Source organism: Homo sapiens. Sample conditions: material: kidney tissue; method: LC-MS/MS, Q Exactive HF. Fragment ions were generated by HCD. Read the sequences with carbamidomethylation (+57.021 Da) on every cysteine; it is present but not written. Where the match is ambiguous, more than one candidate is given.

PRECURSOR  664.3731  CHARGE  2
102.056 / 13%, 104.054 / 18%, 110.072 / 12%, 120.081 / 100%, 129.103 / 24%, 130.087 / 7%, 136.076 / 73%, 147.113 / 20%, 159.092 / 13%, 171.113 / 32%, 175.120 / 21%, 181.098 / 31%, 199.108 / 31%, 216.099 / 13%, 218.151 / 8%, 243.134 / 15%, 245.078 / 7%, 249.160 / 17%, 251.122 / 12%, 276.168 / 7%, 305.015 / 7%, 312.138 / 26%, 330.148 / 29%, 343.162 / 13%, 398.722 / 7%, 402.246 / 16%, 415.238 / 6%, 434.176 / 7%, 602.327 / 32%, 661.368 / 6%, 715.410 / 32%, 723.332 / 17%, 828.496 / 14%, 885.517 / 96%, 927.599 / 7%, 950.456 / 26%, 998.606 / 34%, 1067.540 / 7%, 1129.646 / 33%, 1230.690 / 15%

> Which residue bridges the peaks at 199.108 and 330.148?
gap=131.040; residue=methionine (M); residue mass=131.040

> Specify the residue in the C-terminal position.
Arginine (R)

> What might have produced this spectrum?
1. PTMIGLLAEAGVR, 99%

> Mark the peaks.
102.056,Imm-E
104.054,Imm-M
171.113,a2
175.120,y1
181.098,b2-18
199.108,b2
312.138,b3-18
330.148,b3
402.246,y4
415.238,internal MIGL
602.327,y6
715.410,y7
828.496,y8
885.517,y9
998.606,y10
1129.646,y11
1230.690,y12